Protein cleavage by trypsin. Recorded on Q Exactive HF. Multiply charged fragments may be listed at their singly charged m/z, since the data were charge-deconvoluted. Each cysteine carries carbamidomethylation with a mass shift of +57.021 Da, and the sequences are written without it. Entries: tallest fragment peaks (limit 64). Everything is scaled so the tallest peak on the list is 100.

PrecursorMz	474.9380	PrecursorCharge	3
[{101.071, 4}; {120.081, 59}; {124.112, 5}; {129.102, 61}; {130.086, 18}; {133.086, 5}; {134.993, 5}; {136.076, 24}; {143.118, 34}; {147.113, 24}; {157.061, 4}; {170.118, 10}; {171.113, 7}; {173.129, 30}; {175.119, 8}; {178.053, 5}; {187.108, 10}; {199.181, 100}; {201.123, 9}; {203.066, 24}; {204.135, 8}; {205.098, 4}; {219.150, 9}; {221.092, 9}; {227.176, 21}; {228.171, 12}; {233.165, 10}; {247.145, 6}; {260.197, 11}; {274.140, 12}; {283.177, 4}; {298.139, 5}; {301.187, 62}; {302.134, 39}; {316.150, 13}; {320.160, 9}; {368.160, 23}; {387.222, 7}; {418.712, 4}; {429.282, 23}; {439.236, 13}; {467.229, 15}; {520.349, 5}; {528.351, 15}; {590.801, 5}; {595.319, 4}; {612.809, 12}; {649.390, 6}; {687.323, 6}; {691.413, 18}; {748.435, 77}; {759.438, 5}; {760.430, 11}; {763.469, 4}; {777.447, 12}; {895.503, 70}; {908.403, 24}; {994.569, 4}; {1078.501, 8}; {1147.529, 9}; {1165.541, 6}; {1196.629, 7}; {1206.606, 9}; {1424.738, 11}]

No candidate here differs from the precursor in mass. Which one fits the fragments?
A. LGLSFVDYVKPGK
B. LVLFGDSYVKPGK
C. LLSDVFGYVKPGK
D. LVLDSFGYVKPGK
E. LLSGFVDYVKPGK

Candidate C.

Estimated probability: 0.99
Assignments: 120.081 -> imm F | 129.102 -> y1-H2O | 130.086 -> y1-NH3 | 136.076 -> imm Y | 147.113 -> y1 | 173.129 -> internal-LS-CO | 187.108 -> y2-NH3 | 199.181 -> a2 | 201.123 -> internal-LS | 203.066 -> internal-SD | 204.135 -> y2 | 205.098 -> internal-FG | 219.150 -> internal-VF-CO | 221.092 -> internal-GY | 227.176 -> b2 | 228.171 -> internal-VK | 247.145 -> internal-VF | 283.177 -> y3-H2O | 298.139 -> internal-LSD-H2O | 301.187 -> y3 | 302.134 -> internal-SDV | 316.150 -> internal-LSD | 320.160 -> internal-GYV | 368.160 -> internal-FGY | 429.282 -> y4 | 467.229 -> internal-VFGY | 528.351 -> y5 | 691.413 -> y6 | 748.435 -> y7 | 895.503 -> y8 | 994.569 -> y9 | 1196.629 -> y11